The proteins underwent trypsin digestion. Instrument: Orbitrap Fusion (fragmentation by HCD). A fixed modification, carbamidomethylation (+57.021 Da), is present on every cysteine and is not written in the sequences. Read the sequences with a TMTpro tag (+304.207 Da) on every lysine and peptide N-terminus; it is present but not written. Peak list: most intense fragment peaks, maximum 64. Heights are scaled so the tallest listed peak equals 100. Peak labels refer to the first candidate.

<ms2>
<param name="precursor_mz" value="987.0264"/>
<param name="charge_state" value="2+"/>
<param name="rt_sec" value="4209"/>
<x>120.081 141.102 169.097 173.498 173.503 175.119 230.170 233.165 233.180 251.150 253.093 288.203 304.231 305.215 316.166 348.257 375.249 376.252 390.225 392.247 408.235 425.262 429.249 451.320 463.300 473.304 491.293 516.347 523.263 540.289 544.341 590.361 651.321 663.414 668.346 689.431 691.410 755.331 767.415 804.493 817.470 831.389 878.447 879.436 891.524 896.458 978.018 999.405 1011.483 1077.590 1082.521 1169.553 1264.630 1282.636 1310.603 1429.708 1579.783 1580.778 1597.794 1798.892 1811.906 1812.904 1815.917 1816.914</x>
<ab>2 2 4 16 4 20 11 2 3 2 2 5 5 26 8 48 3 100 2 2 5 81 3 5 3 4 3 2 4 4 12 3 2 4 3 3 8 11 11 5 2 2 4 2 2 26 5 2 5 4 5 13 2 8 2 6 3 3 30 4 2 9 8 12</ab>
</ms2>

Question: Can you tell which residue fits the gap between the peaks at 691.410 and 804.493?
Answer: The peaks are 113.083 apart, matching leucine or isoleucine (L/I) with residue mass 113.084.

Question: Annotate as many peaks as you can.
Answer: 376.252 b1; 425.262 y3; 348.257 a1; 1597.794 y14; 305.215 intact tag; 896.458 y7; 175.119 y1; 1169.553 y10; 544.341 b3; 767.415 y6; 691.410 b4; 1282.636 y11; 316.166 int. PAF; 1429.708 y12; 408.235 y3-NH3; 1011.483 y8; 288.203 y2; 978.018 prec-H2O++; 1082.521 y9; 804.493 b5; 1077.590 b8; 540.289 y4; 663.414 a4; 169.097 int. PA; 878.447 y7-H2O; 473.304 b2; 523.263 y4-NH3; 1580.778 y14-NH3; 1579.783 y14-H2O; 668.346 y5; 429.249 int. PAFL; 120.081 imm(F); 516.347 a3; 141.102 int. PA-CO; 251.150 int. HL; 891.524 b6; 253.093 int. DH; 651.321 y5-NH3; 1264.630 y11-H2O; 879.436 y7-NH3

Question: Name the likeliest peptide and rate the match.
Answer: APAFLSADEVQDHLR
Confidence: 99%

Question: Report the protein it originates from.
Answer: Ketimine reductase mu-crystallin (Crym, Q9QYU4), residues 4 to 18.

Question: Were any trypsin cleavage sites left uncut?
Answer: The peptide contains none.

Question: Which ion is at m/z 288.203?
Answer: That's y2 at m/z 288.203, in other words the last 2 residues (LR), charge 1+.